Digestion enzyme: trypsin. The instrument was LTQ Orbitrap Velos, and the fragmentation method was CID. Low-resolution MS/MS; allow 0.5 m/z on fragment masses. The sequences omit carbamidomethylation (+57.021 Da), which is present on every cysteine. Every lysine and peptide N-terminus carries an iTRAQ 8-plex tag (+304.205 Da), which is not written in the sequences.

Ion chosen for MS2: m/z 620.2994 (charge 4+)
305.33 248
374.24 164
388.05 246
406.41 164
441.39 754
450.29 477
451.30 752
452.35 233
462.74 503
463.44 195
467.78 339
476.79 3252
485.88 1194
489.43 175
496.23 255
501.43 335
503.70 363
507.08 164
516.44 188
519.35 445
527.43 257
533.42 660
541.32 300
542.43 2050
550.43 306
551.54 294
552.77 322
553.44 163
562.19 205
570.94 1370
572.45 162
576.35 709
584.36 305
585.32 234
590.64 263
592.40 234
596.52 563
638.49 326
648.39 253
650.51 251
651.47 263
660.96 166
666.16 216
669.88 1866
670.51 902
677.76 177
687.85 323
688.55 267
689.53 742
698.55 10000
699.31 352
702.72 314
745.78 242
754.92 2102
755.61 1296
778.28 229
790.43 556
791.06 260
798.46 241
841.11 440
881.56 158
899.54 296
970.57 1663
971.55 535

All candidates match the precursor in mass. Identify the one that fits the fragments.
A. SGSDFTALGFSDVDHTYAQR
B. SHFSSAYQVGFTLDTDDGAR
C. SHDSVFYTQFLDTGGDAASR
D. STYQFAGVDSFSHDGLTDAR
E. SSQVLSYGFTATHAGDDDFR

Choose A, SGSDFTALGFSDVDHTYAQR. How many b and y ions match? 18 for A, 3 for B, 5 for C, 5 for D and 3 for E.

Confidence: confident, 99%
Interpreted peaks: 669.88 y11^2+, 698.55 y12^2+, 754.92 y13^2+, 790.43 y14^2+, 651.47 b4, 798.46 b5, 899.54 b6, 970.57 b7, 485.88 b7^2+, 542.43 b8^2+, 570.94 b9^2+